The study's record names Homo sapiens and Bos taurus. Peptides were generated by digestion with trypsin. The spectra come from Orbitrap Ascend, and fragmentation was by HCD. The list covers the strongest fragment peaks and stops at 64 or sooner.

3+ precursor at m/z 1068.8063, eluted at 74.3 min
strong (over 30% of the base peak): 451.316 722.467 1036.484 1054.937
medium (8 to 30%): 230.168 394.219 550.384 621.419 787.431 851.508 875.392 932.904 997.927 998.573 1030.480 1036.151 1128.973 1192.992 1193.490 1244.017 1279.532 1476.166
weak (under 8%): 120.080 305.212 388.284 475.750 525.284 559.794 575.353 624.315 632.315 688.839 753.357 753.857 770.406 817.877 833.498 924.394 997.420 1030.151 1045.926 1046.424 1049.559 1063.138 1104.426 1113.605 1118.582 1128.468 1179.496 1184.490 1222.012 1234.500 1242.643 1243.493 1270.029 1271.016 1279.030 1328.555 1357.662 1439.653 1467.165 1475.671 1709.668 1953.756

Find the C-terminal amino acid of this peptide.
K = lysine.

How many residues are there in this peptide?
21 residues.

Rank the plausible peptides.
(tmtpro)-NRPDYVS(ph)EEEEDDEDFETAVK(tmtpro)
Confidence in the match: firm, 99%
Also possible: none in contention

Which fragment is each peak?
m/z 120.080: F immonium
m/z 305.212: tag ion
m/z 394.219: b4²⁺
m/z 451.316: y1
m/z 475.750: b5²⁺
m/z 525.284: b6²⁺
m/z 550.384: y2
m/z 559.794: b7-H3PO4²⁺
m/z 575.353: b2
m/z 621.419: y3
m/z 624.315: b8-H3PO4²⁺
m/z 688.839: b9-H3PO4²⁺
m/z 722.467: y4
m/z 753.357: b10-H3PO4²⁺
m/z 753.857: b10-H3PO4²⁺+i
m/z 770.406: b4-NH3
m/z 787.431: b4
m/z 817.877: b11-H3PO4²⁺
m/z 833.498: y5-H2O
m/z 851.508: y5
m/z 875.392: b12-H3PO4²⁺
m/z 932.904: b13-H3PO4²⁺
m/z 997.420: b14-H3PO4²⁺
m/z 997.927: b14-H3PO4²⁺+i
m/z 998.573: y6
m/z 1036.151: p-H3PO4³⁺
m/z 1049.559: b6
m/z 1054.937: b15-H3PO4²⁺
m/z 1063.138: p-NH3³⁺
m/z 1113.605: y7
m/z 1118.582: b7-H3PO4
m/z 1128.468: b16-H3PO4²⁺
m/z 1128.973: b16-H3PO4²⁺+i
m/z 1192.992: b17-H3PO4²⁺
m/z 1193.490: b17-H3PO4²⁺+i
m/z 1242.643: y8
m/z 1279.030: b19-H3PO4²⁺
m/z 1279.532: b19-H3PO4²⁺+i
m/z 1328.555: b20-H3PO4²⁺
m/z 1357.662: y9

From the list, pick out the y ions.
y1, y2, y3, y4, y5, y6, y7, y8 and y9.

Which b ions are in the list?
b2, b4, b5 and b6.

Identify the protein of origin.
E3 SUMO-protein ligase RanBP2 (RANBP2, P49792, Homo sapiens), residues 2662 to 2682.